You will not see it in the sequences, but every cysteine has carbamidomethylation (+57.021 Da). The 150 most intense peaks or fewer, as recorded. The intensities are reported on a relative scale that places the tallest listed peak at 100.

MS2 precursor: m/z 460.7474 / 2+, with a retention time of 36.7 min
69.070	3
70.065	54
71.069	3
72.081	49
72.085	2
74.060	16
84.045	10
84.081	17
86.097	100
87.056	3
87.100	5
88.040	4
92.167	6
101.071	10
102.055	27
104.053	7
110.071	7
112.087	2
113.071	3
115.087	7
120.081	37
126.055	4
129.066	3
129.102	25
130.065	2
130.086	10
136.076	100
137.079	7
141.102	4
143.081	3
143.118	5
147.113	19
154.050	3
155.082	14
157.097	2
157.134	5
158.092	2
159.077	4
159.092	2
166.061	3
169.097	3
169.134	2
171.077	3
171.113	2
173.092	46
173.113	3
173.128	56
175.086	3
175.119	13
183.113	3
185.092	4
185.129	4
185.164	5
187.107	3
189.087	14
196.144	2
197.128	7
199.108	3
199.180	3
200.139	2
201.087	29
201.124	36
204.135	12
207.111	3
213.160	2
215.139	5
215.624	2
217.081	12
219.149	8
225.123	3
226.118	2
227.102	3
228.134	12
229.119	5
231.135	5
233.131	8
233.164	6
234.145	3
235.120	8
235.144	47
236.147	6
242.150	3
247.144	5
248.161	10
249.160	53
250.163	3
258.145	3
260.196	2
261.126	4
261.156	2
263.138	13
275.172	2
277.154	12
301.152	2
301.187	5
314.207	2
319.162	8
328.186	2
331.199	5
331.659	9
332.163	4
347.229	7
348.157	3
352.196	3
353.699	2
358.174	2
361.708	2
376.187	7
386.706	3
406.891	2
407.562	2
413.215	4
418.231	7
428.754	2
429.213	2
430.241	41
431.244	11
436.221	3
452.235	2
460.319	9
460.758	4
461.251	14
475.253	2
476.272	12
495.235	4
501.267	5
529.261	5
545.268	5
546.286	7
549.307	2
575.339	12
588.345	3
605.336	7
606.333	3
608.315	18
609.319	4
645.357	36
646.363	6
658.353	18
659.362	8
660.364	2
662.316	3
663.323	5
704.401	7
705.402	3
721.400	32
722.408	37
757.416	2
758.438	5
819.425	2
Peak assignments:
ion	m/z
y1	175.119
y4	430.241
y4(2+)	215.624
y5	545.268
y6	658.353
y7	757.416
b2	263.138
y1-NH3	158.092
y4-NH3	413.215
y4-NH3(2+)	207.111
a2	235.144
precursor-NH3(2+)	452.235
internal VLD	328.186
imm. P	70.065
imm. V	72.081
imm. L/I	86.097
imm. D	88.040
imm. R-NH3	112.087
imm. Y	136.076
imm. P iso1	71.069
imm. L/I iso1	87.100
imm. Y iso1	137.079
a2 iso1	236.147
y4 iso1	431.244
y6 iso1	659.362
y6 iso2	660.364
Match: YVLDPSAR
How sure: unlikely
Competing matches: SEVVEMVK - unlikely
The evidence is split between these peptides.
Neutral mass: 919.480 Da

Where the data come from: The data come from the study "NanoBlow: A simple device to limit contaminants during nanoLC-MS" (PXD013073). Taxon: Mus musculus. Recorded for this sample: material: brain tryptic digest; dose: 100 ng peptide injected. The digest was prepared with trypsin. MS/MS on Q Exactive, fragmentation by HCD.